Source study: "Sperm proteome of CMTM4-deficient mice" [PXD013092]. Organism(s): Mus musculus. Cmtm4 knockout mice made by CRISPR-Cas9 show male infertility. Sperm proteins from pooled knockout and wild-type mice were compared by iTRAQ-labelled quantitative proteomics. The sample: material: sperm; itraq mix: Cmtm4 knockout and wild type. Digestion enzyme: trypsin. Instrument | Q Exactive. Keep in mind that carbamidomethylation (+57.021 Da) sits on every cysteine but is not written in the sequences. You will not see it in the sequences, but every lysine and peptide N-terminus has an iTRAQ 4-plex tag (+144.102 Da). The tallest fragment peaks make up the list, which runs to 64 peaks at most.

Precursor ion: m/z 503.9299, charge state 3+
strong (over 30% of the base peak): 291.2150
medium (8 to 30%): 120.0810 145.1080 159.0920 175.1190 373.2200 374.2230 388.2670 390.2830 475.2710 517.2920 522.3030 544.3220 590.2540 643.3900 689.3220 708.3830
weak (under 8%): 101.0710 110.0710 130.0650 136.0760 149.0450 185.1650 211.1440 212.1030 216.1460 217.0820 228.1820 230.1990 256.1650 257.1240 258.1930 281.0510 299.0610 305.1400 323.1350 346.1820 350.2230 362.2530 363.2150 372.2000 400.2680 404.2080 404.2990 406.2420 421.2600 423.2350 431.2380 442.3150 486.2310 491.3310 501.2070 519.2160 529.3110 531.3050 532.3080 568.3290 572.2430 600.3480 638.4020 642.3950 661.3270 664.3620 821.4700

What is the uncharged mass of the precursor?
M = (m/z − 1.00728) × 3 = 1508.768 Da.

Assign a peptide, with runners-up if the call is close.
- DDGSAVIWVTFR (confident)

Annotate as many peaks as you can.
imm F: 120.0810
tag ion: 145.1080
imm W: 159.0920
y1: 175.1190
y5-NH3++: 346.1820
y3: 423.2350
b4-H2O: 501.2070
b4: 519.2160
y4: 522.3030
b5-H2O: 572.2430
b5: 590.2540
a6: 661.3270
b6: 689.3220
y5: 708.3830
y6: 821.4700

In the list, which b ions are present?
b4, b5 and b6.

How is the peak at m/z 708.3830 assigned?
m/z 708.3830 is identified as y5, representing the last 5 residues (WVTFR), charge 1+.